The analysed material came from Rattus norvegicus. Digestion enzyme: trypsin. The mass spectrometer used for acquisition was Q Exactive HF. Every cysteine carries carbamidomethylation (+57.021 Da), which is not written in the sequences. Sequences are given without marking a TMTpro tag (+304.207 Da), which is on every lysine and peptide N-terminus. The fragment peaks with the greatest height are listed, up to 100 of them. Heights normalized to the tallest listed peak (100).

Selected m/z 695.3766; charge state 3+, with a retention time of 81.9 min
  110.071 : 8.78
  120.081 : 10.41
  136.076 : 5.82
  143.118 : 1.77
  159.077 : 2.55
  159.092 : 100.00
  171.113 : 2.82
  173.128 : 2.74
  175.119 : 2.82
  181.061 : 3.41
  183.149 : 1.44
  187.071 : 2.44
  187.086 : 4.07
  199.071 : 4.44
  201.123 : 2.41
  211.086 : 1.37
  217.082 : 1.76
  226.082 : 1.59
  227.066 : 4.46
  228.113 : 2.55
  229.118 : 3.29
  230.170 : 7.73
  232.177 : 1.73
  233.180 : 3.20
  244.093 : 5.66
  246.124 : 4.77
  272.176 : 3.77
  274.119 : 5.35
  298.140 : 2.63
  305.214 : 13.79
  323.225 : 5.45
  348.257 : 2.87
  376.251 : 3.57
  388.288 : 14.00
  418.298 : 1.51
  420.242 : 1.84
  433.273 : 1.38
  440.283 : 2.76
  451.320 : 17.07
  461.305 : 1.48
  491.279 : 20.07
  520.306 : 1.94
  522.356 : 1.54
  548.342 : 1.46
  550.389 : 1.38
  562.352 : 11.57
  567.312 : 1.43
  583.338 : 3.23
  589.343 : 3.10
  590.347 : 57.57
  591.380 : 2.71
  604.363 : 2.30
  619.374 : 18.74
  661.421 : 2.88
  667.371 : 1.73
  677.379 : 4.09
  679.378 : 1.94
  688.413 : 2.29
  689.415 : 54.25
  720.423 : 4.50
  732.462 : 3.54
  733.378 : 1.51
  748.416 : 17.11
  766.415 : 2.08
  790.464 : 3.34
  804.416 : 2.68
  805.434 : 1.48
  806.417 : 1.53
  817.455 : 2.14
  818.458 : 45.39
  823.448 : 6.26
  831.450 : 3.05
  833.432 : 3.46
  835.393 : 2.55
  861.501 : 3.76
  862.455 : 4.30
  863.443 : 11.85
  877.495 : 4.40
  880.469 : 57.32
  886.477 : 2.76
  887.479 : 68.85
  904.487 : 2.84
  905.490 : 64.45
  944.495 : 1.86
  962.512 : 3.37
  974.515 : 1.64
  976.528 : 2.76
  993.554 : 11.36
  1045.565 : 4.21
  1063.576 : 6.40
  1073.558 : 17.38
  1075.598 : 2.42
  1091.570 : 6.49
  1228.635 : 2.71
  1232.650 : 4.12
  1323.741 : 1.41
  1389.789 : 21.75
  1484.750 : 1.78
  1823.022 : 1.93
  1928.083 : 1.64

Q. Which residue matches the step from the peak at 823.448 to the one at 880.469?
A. The gap equals 57.021 and corresponds to glycine (G), which has a residue mass of 57.021.

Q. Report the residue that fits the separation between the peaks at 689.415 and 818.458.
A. That is a gap of 129.043, so it matches glutamate (E) (residue mass 129.043).

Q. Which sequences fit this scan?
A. ADVVESWIGEKEN (99%)

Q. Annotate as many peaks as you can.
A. internal-IG-CO 143.118, internal-GE-CO 159.077, imm W 159.092, internal-IG 171.113, internal-GE 187.071, internal-ES-H2O 199.071, internal-VE-CO 201.123, internal-ES 217.082, internal-VE 229.118, y2-H2O 244.093, internal-SW-CO 246.124, internal-SW 274.119, whole tag 305.214, a1 348.257, b1 376.251, b2 491.279, a3 562.352, b3 590.347, internal-GEK 619.374, a4 661.421, y3-NH3 677.379, b4 689.415, internal-IGEK 732.462, internal-GEKE 748.416, a5 790.464, y4-H2O 805.434, y4-NH3 806.417, b5 818.458, y4 823.448, y5-H2O 862.455, y5-NH3 863.443, a6 877.495, y5 880.469, b6-H2O 887.479, b6 905.490, b12++ 976.528, y6 993.554, a7 1063.576, b7-H2O 1073.558, b7 1091.570, b11 1823.022

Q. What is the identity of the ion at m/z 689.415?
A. m/z 689.415 is labelled b4, which refers to the first 4 residues (ADVV), charge 1+.

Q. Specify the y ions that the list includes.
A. y4, y5 and y6.